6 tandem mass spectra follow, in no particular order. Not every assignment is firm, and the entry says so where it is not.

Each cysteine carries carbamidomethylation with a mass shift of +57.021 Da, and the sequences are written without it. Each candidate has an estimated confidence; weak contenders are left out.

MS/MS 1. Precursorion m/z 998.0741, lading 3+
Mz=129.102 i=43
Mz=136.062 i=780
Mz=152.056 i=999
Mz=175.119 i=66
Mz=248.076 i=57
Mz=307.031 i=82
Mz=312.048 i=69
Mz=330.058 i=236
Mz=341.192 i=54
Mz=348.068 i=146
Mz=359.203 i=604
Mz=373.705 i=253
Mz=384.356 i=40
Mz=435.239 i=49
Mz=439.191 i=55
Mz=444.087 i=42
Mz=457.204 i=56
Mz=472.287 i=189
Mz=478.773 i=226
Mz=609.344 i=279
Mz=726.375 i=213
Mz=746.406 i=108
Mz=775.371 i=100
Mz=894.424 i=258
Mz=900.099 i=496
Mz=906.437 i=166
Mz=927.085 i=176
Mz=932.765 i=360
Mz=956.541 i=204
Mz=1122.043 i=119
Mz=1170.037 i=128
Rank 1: SGSGS(+79.97)VGNGSSRYS(+79.97)PSQNS(+79.97)PIHHIPSR
Assignment confidence: outside chance, 10%
Close rivals: SGS(+79.97)GSVGNGSSRYS(+79.97)PSQNS(+79.97)PIHHIPSR (outside chance, 10%); SGSGSVGNGS(+79.97)SRYS(+79.97)PSQNS(+79.97)PIHHIPSR (outside chance, 10%); SGSGSVGNGSS(+79.97)RYS(+79.97)PSQNS(+79.97)PIHHIPSR (outside chance, 10%)
Peaks accounted for, taking the likeliest candidate: [(175.12, "y1"), (341.19, "y3-H2O"), (359.20, "y3"), (373.71, "y6^2"), (457.20, "b6-H3PO4"), (472.29, "y4"), (478.77, "y8^2"), (609.34, "y5"), (726.38, "y13-H3PO4^2"), (746.41, "y6"), (775.37, "y13^2"), (956.54, "y8")]

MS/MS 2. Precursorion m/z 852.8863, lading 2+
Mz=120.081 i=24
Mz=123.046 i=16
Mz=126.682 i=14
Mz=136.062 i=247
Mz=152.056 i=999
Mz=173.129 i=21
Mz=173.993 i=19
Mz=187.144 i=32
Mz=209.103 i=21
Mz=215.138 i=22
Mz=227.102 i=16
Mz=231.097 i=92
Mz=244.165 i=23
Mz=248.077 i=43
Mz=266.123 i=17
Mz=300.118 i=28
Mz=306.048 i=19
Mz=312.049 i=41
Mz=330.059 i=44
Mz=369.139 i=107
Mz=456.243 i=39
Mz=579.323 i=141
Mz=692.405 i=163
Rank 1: AHGLSLIPSTGLCS(+79.97)PD
Assignment confidence: favoured, 75%
Close rivals: AHGLSLIPS(+79.97)TGLCSPD (outside chance, 10%); AHGLSLIPST(+79.97)GLCSPD (outside chance, 5%)
Taxon: Homo sapiens
Peaks accounted for, taking the likeliest candidate: [(209.10, "b2"), (231.10, "y2"), (266.12, "b3"), (300.12, "y3-H3PO4"), (456.24, "int. PSTGL"), (579.32, "b6"), (692.41, "b7")]

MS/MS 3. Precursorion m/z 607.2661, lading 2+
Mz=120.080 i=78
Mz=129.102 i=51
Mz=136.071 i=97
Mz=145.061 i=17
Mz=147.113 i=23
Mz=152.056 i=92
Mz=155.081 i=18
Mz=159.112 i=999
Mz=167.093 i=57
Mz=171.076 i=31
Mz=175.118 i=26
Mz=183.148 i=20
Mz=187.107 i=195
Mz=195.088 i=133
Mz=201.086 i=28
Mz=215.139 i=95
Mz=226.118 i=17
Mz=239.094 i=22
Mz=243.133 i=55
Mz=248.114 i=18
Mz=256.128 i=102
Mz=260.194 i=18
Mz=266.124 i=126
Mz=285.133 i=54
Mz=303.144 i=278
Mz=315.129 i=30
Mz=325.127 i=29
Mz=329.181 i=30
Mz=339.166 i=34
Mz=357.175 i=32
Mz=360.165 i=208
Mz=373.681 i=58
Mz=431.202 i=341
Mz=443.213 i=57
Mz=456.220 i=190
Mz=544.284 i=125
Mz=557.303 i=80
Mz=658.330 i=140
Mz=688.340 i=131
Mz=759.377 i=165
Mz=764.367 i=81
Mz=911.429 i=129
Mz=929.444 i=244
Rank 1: SVS(+79.97)TTNIAGHF
Assignment confidence: probable, 95%
Close rivals: nothing close
Modified residues: phosphorylation on S3
Chemical formula: C49H77N14O20P
Theoretical neutral mass: 1212.5176 Da
Precursor mass error: +0.0 ppm
Taxon: Homo sapiens
Specificity: one end was not made by the enzyme
Peaks accounted for: [(120.08, "F immonium"), (159.11, "a2"), (167.09, "int. GH-CO"), (187.11, "b2"), (195.09, "int. GH"), (256.13, "b3-H3PO4"), (266.12, "int. AGH"), (285.13, "y2-H2O"), (303.14, "y2"), (329.18, "int. TNI"), (357.18, "b4-H3PO4"), (360.17, "y3"), (431.20, "y4"), (544.28, "y5"), (658.33, "y6"), (759.38, "y7"), (929.44, "y9-H3PO4")]

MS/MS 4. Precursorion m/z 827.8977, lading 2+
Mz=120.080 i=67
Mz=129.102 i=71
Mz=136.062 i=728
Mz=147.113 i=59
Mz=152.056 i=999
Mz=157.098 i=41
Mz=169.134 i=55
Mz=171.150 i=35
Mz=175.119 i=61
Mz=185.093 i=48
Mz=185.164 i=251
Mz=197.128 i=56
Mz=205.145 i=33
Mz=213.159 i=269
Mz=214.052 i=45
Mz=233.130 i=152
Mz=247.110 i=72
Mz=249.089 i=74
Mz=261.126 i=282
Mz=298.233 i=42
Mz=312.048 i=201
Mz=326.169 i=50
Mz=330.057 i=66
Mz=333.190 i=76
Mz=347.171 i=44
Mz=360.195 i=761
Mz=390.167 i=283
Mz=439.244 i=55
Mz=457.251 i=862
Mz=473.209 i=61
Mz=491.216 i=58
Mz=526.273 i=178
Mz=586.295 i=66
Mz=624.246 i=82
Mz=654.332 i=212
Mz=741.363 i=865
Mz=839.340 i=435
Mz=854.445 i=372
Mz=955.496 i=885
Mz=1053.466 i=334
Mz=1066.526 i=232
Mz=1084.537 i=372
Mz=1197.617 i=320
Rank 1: LVM(+15.99)LETLSQS(+79.97)PQGR
Assignment confidence: secure, 99%
Close rivals: nothing close
Modified residues: oxidation on M3 and phosphorylation on S10
Chemical formula: C66H116N19O26PS
Theoretical neutral mass: 1653.7797 Da
Precursor mass error: +0.7 ppm
Taxon: Homo sapiens
Specificity: one end was not made by the enzyme
Peaks accounted for: [(175.12, "y1"), (185.16, "a2"), (213.16, "b2"), (233.13, "int. M(+15.99)L-CO"), (247.11, "int. VM(+15.99)"), (261.13, "int. M(+15.99)L"), (360.20, "b3"), (390.17, "int. M(+15.99)LE"), (439.24, "y4-H2O"), (457.25, "y4"), (491.22, "int. M(+15.99)LET"), (526.27, "y5-H3PO4"), (624.25, "y5"), (654.33, "y6-H3PO4"), (741.36, "y7-H3PO4"), (839.34, "y7"), (854.45, "y8-H3PO4"), (955.50, "y9-H3PO4"), (1053.47, "y9"), (1084.54, "y10-H3PO4"), (1197.62, "b11-H3PO4")]

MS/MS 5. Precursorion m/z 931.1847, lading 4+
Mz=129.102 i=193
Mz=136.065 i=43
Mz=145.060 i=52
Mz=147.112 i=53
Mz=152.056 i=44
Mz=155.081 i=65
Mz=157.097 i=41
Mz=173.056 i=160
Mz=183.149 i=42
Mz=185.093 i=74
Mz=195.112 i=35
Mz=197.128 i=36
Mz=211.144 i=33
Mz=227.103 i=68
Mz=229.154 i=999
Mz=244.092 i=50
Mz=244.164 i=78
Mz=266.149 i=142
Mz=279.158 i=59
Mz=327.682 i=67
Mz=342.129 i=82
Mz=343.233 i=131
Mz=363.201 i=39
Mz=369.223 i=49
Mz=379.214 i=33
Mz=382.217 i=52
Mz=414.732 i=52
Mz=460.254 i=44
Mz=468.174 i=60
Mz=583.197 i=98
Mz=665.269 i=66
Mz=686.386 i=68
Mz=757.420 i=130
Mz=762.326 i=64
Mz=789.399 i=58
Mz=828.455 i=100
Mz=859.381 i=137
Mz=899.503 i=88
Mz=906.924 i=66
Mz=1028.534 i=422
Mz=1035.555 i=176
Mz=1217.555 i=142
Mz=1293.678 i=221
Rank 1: KTAATAAAAAAEPPAPPPPPPPEEDPEQDS(+79.97)GPEDLPL
Assignment confidence: uncertain, 60%
Close rivals: nothing close
Peaks accounted for: [(155.08, "int. GP"), (195.11, "int. PP"), (211.14, "y2-H2O"), (227.10, "int. EP"), (229.15, "y2"), (244.09, "int. QD"), (266.15, "int. PPA"), (342.13, "int. EDP"), (363.20, "int. PPAP"), (379.21, "b9^2"), (414.73, "b10^2"), (460.25, "int. PPAPP"), (686.39, "b8"), (757.42, "b9"), (828.46, "b10"), (899.50, "b11"), (1028.53, "b12"), (1293.68, "b15")]

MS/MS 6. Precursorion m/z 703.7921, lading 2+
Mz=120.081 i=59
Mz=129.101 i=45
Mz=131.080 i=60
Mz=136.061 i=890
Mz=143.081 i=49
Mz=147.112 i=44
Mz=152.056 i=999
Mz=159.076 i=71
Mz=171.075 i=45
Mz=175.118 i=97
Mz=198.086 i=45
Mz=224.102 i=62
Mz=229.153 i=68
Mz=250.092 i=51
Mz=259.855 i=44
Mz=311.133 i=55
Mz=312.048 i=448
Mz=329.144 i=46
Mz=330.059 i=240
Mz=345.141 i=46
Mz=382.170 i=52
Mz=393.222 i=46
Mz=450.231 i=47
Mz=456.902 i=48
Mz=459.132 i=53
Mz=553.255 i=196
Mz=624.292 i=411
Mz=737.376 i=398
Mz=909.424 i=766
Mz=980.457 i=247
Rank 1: SAS(+79.97)TAGDIACAFR
Assignment confidence: favoured, 65%
Close rivals: SAST(+79.97)AGDIACAFR (outside chance, 25%); S(+79.97)ASTAGDIACAFR (outside chance, 10%)
Taxon: Homo sapiens
Peaks accounted for, taking the likeliest candidate: [(120.08, "F immonium"), (131.08, "a2"), (159.08, "b2"), (175.12, "y1"), (329.14, "b4-H3PO4"), (345.14, "int. TAGD"), (393.22, "y3"), (553.26, "y4"), (624.29, "y5"), (737.38, "y6"), (909.42, "y8"), (980.46, "y9")]

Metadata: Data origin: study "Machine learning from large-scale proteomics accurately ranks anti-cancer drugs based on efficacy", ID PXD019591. The material is from Homo sapiens. Proteomic and phosphoproteomic profiling of a panel of AML, esophageal and hepatocellular carcinoma cell lines, each grown in three independent cultures, to train a machine learning model that ranks anti-cancer drugs by efficacy. Runs are basal profiles without drug treatment. Enzyme: trypsin. Spectra from Q Exactive Plus.